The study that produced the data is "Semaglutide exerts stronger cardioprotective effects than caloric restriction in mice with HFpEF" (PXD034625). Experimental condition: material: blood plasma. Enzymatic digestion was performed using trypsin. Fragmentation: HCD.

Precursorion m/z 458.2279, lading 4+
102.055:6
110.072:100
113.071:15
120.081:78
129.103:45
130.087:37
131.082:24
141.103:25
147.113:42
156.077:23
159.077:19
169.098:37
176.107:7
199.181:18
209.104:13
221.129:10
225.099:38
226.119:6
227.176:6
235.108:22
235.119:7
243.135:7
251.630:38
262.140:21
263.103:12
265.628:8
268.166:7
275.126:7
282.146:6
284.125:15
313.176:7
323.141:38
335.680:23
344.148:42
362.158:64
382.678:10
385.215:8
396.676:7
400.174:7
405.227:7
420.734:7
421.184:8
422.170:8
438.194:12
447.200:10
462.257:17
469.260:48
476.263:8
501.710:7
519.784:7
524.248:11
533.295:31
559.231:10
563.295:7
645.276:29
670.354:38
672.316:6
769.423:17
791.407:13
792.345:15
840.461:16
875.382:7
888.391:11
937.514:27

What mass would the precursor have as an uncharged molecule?
1828.882 Da, obtained as 4 × (m/z − 1.00728).

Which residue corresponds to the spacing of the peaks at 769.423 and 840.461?
The gap comes to 71.038. The residue that fits is alanine (A), residue mass 71.037.

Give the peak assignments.
| m/z | ion |
|---|---|
| 147.113 | y(1) +K |
| 262.140 | y(2) +D |
| 462.257 | y(4) +SL |
| 533.295 | y(5) +A |
| 670.354 | y(6) +H |
| 335.680 | y(6)(2+) |
| 769.423 | y(7) +V |
| 385.215 | y(7)(2+) |
| 840.461 | y(8) +A |
| 420.734 | y(8)(2+) |
| 937.514 | y(9) +P |
| 469.260 | y(9)(2+) |
| 313.176 | y(9)(3+) |
| 519.784 | y(10)(2+) +T |
| 225.099 | b(2) +SH |
| 362.158 | b(3) +H |
| 265.628 | b(5)(2+) +PA |
| 645.276 | b(6) +D |
| 323.141 | b(6)(2+) |
| 792.345 | b(7) +F |
| 396.676 | b(7)(2+) |
| 447.200 | b(8)(2+) +T |
| 129.103 | y(1)-H2O |
| 130.087 | y(1)-NH3 |
| 344.148 | b(3)-H2O |
| 875.382 | b(8)-H2O |
| 438.194 | b(8)-H2O(2+) |
| 131.082 | internal AS-CO |
| 141.103 | internal PA-CO |
| 159.077 | internal AS |
| 169.098 | internal PA |
| 209.104 | internal HA |
| 235.108 | internal DF-CO |
| 235.119 | internal HP |
| 263.103 | internal DF |
| 268.166 | internal PAV |
| 275.126 | internal HH |
| 284.125 | internal PAD |
| 405.227 | internal PAVH |
| 421.184 | internal HPAD |
| 476.263 | internal PAVHA |
| 563.295 | internal PAVHAS |
| 110.072 | Imm-H |
| 120.081 | Imm-F |

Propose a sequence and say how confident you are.
SHHPADFTPAVHASLDK
Posterior probability: 99%